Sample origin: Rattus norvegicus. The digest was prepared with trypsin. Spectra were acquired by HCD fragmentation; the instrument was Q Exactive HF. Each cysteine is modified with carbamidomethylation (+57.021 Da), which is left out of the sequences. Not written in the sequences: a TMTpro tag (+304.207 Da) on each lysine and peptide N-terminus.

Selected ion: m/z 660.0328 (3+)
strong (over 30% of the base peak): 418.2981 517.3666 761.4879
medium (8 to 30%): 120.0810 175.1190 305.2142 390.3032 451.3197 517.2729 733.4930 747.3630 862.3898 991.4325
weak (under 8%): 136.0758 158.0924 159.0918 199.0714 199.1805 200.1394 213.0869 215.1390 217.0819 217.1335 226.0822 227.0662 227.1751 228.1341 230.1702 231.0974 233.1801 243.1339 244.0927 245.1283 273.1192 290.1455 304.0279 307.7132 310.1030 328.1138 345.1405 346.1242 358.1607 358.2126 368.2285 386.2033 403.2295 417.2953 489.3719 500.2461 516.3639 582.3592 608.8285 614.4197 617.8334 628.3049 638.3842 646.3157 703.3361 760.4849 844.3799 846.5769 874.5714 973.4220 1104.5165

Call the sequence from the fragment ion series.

Precursor m/z 660.0328 at 3+ works out to 1977.077 Da neutral mass.

y ladder as read from the C-terminus, with water plus a proton (19.018) as the base:
y1 175.1190: +156.1012 = R
y2 290.1455: +115.0265 = D
y3 403.2295: +113.0840 = L/I
y4 517.2729: +114.0434 = N
y5 646.3157: +129.0428 = E
y6 747.3630: +101.0473 = T
y7 862.3898: +115.0268 = D
y8 991.4325: +129.0427 = E
y9 1104.5165: +113.0840 = L/I
From the end of the y ladder to the whole peptide (MH+): 873.57 = possibly H + K(+304.21), after taking off the terminal +304.21

b series read N-terminus first; origin at a proton (1.007):
b1 418.2981: +417.2908 = L/I with the terminal +304.21
b2 517.3666: +99.0685 = V
b3 614.4197: +97.0531 = P
b4 761.4879: +147.0682 = F
b5 874.5714: +113.0835 = L/I

With a calculated mass of 1977.074 Da, LVPFLLEDTENLDR is the matched peptide. Caveat: nothing in these steps tells L from I.

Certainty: high
Annotation:
  120.08 imm F
  158.09 y1-NH3
  175.12 y1
  199.07 int. DT-H2O
  199.18 int. LL-CO
  200.14 int. NL-CO
  213.09 int. TE-H2O
  215.14 int. LE-CO
  217.08 int. DT
  217.13 int. PF-CO
  226.08 int. EN-H2O
  227.18 int. LL
  228.13 int. NL
  231.10 int. TE
  243.13 int. LE
  244.09 int. EN
  245.13 int. PF
  273.12 y2-NH3
  290.15 y2
  305.21 cleaved tag
  328.11 int. EDT-H2O
  345.14 int. TEN
  346.12 int. EDT
  358.16 int. LED
  358.21 int. PFL
  386.20 y3-NH3
  390.30 a1
  403.23 y3
  418.30 b1
  489.37 a2
  500.25 y4-NH3
  517.27 y4
  517.37 b2
  614.42 b3
  628.30 y5-H2O
  646.32 y5
  733.49 a4
  747.36 y6
  761.49 b4
  844.38 y7-H2O
  846.58 a5
  862.39 y7
  874.57 b5
  973.42 y8-H2O
  991.43 y8
  1104.52 y9